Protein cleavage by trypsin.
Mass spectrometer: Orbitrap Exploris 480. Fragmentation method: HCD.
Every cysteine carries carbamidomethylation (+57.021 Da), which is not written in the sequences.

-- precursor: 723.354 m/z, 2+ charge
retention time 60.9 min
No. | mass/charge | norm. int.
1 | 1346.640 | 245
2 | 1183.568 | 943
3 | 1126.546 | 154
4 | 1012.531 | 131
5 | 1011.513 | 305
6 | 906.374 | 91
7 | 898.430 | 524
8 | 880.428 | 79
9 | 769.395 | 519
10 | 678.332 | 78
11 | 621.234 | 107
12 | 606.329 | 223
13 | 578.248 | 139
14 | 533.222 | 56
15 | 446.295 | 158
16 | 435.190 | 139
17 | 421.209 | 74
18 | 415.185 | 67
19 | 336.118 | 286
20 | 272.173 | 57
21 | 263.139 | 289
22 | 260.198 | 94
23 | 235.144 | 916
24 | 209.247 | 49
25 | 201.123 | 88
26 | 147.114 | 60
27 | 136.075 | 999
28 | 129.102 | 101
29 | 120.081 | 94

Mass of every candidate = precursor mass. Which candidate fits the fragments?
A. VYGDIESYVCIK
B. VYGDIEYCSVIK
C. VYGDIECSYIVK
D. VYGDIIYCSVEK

B, sequence VYGDIEYCSVIK.

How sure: high, 99%
Identified fragments:
- y1-H2O, 129.10
- Imm-Y, 136.08
- y1, 147.11
- a2, 235.14
- y2, 260.20
- b2, 263.14
- int. YGD, 336.12
- int. GDIE, 415.19
- b4, 435.19
- y4, 446.30
- y5, 606.33
- y6, 769.40
- y7-H2O, 880.43
- y7, 898.43
- y8, 1011.51
- y9, 1126.55
- y10, 1183.57
- y11, 1346.64